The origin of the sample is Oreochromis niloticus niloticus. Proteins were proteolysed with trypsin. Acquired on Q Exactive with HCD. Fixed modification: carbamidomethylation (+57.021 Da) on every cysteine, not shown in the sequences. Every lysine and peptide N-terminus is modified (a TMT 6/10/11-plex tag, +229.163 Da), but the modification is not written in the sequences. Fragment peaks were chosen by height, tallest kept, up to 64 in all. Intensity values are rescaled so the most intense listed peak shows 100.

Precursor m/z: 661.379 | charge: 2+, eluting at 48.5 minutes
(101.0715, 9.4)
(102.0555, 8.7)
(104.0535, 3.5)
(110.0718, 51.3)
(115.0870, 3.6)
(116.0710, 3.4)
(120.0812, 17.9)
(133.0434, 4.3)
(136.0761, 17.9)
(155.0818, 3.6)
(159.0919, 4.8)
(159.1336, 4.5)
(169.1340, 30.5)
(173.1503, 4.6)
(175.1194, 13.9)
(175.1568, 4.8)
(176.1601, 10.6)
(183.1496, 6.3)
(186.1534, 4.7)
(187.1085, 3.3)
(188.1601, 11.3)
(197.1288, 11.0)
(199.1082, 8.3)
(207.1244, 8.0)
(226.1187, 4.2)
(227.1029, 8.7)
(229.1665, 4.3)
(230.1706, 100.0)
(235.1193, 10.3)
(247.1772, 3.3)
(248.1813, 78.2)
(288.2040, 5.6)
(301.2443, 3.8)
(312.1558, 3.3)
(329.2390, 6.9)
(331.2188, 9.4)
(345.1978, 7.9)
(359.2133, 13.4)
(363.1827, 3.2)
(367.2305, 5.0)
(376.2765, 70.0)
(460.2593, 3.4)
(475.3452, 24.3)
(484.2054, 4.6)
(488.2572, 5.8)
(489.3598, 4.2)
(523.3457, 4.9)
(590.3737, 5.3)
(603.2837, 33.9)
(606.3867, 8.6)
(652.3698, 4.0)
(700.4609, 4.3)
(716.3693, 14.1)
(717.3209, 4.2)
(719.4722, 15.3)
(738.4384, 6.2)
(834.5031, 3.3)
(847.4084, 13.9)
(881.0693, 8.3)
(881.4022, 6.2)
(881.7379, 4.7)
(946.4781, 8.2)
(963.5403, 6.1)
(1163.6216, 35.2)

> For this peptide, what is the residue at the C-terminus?
Lysine, K.

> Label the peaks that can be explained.
ion	m/z
cleaved tag	230.1706
y1	376.2765
b3	603.2837
y2	475.3452
y4	719.4722
b4	716.3693
b5	847.4084
b1	359.2133
a1	331.2188
imm E	102.0555
y3	606.3867
b6	946.4781
y6	963.5403
b2	488.2572
precursor-H2O^2	652.3698
imm M	104.0535
a2	460.2593
y5	834.5031

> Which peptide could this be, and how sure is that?
EEDLMVK, 99%